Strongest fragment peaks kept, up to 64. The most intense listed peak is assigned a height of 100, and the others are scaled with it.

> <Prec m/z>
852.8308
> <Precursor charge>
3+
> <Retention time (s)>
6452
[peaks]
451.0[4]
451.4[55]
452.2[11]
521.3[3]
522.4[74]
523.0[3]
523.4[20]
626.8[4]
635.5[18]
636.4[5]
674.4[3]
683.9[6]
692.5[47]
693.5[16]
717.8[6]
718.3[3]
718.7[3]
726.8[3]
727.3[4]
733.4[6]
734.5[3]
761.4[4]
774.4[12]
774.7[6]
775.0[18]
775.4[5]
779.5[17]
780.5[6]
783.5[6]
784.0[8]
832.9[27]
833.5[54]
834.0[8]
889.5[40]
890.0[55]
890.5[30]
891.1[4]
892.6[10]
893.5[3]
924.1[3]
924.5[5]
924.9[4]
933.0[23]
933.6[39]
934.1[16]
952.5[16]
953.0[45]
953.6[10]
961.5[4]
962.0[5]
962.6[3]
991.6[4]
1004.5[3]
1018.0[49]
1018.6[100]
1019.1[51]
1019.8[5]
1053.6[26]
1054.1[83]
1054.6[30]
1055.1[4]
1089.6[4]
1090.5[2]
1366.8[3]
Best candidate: [+304.2071]-DAELPTSAYLSLVLSGIAK[+304.2071]
Conf.: 99%
Calculated monoisotopic mass: 2555.4708 Da
Bonds covered: 12 of 18
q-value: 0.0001
From protein: Aminopeptidase N (KY5_2782, A0A291Q7N3)
Species: Streptomyces formicae
Fragment matches: 451.4 (y1); 452.2 (y1 isotope); 522.4 (y2); 626.8 (b9^2+); 635.5 (y3); 636.4 (y3 isotope); 692.5 (y4); 693.5 (y4 isotope); 726.8 (b11^2+); 733.4 (b4); 774.4 (b12-H2O^2+); 779.5 (y5); 780.5 (y5 isotope); 783.5 (b12^2+); 832.9 (b13^2+); 889.5 (b14^2+); 892.6 (y6); 893.5 (y6 isotope); 924.1 (b15-H2O^2+); 933.0 (b15^2+); 952.5 (b16-H2O^2+); 961.5 (b16^2+); 991.6 (y7); 1018.0 (b17^2+); 1018.6 (b7); 1054.1 (b18^2+); 1089.6 (b8); 1090.5 (b8 isotope)

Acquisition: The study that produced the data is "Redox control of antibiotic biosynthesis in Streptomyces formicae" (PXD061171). The sample was sourced from Streptomyces formicae. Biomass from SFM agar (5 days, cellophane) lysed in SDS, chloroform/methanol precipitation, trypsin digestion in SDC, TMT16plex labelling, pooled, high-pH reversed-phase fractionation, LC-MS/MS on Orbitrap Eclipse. Experimental condition: material: whole-cell biomass; medium: SFM agar; time: 5 days growth. enzyme=trypsin. Acquisition details: instrument Orbitrap Eclipse, fragmentation CID. The fragment scans are low resolution (about ±0.5 m/z).